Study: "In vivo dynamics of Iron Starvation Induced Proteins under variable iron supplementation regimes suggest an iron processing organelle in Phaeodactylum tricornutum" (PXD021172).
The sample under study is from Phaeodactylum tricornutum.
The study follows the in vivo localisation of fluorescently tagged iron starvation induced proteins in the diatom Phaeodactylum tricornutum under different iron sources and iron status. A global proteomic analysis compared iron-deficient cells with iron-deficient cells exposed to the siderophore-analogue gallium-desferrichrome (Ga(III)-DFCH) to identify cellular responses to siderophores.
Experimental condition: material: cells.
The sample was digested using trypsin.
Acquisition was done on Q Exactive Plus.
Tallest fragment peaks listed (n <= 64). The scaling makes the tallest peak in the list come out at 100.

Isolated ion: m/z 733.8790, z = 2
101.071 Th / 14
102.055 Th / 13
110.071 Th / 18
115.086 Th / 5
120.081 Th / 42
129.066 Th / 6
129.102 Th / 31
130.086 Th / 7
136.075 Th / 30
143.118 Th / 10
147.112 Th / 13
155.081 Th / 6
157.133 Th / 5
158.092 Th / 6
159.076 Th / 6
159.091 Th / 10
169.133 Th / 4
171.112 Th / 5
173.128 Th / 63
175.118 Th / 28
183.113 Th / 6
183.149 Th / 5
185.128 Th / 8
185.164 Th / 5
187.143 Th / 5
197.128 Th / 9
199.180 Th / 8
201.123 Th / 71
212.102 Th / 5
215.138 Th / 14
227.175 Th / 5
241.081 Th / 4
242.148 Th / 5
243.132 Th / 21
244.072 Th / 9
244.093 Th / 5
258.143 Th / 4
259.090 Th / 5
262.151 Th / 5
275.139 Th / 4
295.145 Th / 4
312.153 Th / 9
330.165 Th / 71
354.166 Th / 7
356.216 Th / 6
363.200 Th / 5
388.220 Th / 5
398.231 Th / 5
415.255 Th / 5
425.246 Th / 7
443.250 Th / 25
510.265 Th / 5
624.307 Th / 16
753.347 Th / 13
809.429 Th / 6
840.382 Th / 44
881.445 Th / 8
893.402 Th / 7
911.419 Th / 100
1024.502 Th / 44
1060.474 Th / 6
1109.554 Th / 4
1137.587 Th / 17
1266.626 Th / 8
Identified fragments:
y1	175.118
y2	262.151
y3	363.200
y4	510.265
y5	624.307
y6	753.347
y7	840.382
y8	911.419
y9	1024.502
y10	1137.587
y11	1266.626
b2	201.123
b3	330.165
b4	443.250
y1-17	158.092
y8-18	893.402
b2-18	183.113
b3-18	312.153
a2	173.128
a4	415.255
int IA-28	157.133
int AS	159.076
int IA	185.128
int LI-28	199.180
int LE-28	215.138
int LI	227.175
int LE	243.132
int EN	244.093
int LEL	356.216
immonium E	102.055
immonium F	120.081
Call: SLELIASENFTSR
How sure: 99%
Next best: none
Formula: C63H103N17O23
Matched intensity: 72%
Cleavages seen: 11 of 12
Organism: Phaeodactylum tricornutum
Stretches of unproven order: S1-L2